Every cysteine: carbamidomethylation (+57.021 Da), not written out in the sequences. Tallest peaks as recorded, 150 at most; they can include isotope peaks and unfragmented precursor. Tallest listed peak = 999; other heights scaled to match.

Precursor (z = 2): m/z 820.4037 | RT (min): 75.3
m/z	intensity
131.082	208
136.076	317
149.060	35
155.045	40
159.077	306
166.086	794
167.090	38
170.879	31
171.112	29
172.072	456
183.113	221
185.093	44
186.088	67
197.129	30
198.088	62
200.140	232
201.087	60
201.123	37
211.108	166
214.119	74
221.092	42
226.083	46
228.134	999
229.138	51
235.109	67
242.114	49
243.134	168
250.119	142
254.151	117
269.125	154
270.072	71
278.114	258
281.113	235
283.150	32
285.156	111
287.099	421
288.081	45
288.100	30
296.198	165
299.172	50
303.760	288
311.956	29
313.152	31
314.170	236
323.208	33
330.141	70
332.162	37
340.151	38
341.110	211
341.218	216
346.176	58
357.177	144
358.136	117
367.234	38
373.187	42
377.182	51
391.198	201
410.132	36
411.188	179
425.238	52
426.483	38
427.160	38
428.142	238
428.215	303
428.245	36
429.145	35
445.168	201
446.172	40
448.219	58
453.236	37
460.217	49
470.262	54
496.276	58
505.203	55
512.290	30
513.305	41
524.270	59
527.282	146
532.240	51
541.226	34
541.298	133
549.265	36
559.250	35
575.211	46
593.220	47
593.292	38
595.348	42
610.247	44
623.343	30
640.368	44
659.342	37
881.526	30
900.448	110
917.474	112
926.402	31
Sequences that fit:
#1 LNLEAVNYLSANGDF: secure, 99%
Modified residues: none
Order not shown by the fragments: L1-N2, N7-Y8, S10-G13
Interpreted peaks: 166.086 [y1], 281.113 [y2], 610.247 [y6], 228.134 [b2], 341.218 [b3], 470.262 [b4], 541.298 [b5], 640.368 [b6], 917.474 [b8], 505.203 [y5-H2O], 593.220 [y6-NH3], 211.108 [b2-NH3], 323.208 [b3-H2O], 453.236 [b4-NH3], 524.270 [b5-NH3], 623.343 [b6-NH3], 900.448 [b8-NH3], 200.140 [a2], 513.305 [a5], 285.156 [AVN internal], 287.099 [NGD internal], 314.170 [LEA internal], 330.141 [SANG internal], 357.177 [NLE internal], 358.136 [ANGD internal], 377.182 [VNY internal], 391.198 [NYL internal], 428.215 [NLEA internal], 448.219 [AVNY internal], 136.076 [immonium Y], 167.090 [y1 M+1], 229.138 [b2 M+1], 288.100 [NGD internal M+1]

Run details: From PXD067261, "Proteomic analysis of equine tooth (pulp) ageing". The material is from Equus caballus. The sample: material: dental pulp of cheek tooth; extract: guanidine hydrochloride extract. Digestion: trypsin. Analysis was carried out on Q Exactive HF.